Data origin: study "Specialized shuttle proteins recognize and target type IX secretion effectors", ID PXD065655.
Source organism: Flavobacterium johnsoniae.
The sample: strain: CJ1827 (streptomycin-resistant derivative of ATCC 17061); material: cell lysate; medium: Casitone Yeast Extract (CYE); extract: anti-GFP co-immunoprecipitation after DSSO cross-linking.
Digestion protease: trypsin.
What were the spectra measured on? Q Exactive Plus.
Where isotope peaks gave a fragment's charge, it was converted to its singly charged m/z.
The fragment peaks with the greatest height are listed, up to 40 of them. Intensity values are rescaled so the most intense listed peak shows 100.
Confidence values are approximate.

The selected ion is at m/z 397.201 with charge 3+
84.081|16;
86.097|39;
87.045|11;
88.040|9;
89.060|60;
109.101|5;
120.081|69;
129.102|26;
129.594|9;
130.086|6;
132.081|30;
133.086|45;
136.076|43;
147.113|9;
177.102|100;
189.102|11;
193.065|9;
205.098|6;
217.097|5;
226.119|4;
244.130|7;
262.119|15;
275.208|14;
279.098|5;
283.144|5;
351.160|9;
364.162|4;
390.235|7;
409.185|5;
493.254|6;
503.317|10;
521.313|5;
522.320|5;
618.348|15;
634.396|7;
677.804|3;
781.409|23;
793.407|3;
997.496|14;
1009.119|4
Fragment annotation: [(147.11, "y1"), (275.21, "y2"), (390.24, "y3"), (503.32, "y4"), (618.35, "y5"), (781.41, "y6"), (493.25, "y8^2+"), (205.10, "b1"), (262.12, "b2"), (409.19, "b3"), (129.10, "y1-18"), (130.09, "y1-17"), (129.59, "y2-17^2+"), (177.10, "a1"), (244.13, "DK internal"), (279.10, "YD internal"), (84.08, "imm. K-17"), (86.10, "imm. L/I"), (88.04, "imm. D"), (120.08, "imm. F"), (136.08, "imm. Y")]
Candidate: (cam)-FGFYDLDKK
Reliability: probable, 85%
Alternative assignments: something unlisted - outside chance, 15%
Molecular formula: C57H80N12O16
Monoisotopic mass: 1188.5815 Da
Source protein: Oxidoreductase (SAMN05444388_102333, A0A1M5J1H7)
Location: 73-81
Precursor neutral mass: 1188.581 Da
Order taken from the database: none